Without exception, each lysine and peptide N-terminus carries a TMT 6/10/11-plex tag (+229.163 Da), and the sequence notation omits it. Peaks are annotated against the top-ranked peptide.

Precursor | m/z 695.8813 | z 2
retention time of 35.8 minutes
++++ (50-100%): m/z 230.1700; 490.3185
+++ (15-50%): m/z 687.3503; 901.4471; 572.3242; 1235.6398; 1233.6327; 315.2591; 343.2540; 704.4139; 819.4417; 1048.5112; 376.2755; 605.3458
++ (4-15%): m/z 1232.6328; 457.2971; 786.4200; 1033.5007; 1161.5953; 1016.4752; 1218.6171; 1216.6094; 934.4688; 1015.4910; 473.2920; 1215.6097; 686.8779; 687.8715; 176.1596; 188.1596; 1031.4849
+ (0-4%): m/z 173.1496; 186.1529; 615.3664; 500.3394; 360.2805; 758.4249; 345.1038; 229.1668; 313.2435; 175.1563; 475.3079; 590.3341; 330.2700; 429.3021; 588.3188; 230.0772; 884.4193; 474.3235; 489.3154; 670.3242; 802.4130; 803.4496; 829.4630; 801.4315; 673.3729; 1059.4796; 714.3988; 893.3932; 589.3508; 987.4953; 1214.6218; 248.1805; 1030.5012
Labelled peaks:
376.2755	y1
490.3185	y2
605.3458	y3
704.4139	y4
819.4417	y5
934.4688	y6
1048.5112	y7
343.2540	b1
457.2971	b2
572.3242	b3
687.3503	b4
786.4200	b5
901.4471	b6
1015.4910	b7
473.2920	y2-NH3
588.3188	y3-NH3
801.4315	y5-H2O
802.4130	y5-NH3
1030.5012	y7-H2O
1031.4849	y7-NH3
670.3242	b4-NH3
884.4193	b6-NH3
315.2591	a1
429.3021	a2
758.4249	a5
987.4953	a7
686.8779	precursor-H2O++
230.0772	int. ND
345.1038	int. NDD
230.1700	whole tag
Peptide matches:
* INDDVDNK (confidence 99%)
Mods: only the fixed ones
Elemental formula: C53[13C]8H101N13[15N]2O21
Monoisotopic mass: 1389.7506 Da
Backbone bonds with an ion: 7 of 7
Source protein: Vesicle-fusing ATPase 1 (comt, P46461)
Taxon: Drosophila melanogaster
Order taken from the database: none

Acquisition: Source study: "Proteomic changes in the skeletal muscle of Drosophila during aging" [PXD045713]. Source species: Drosophila melanogaster. Recorded for this sample: run type: fraction series; strain: w1118; material: thorax (skeletal muscle), male; mixed conditions: age 1 week and 8 weeks; fraction: 1. The sample was digested using trypsin. MS instrument: Orbitrap Fusion | fragmentation: HCD.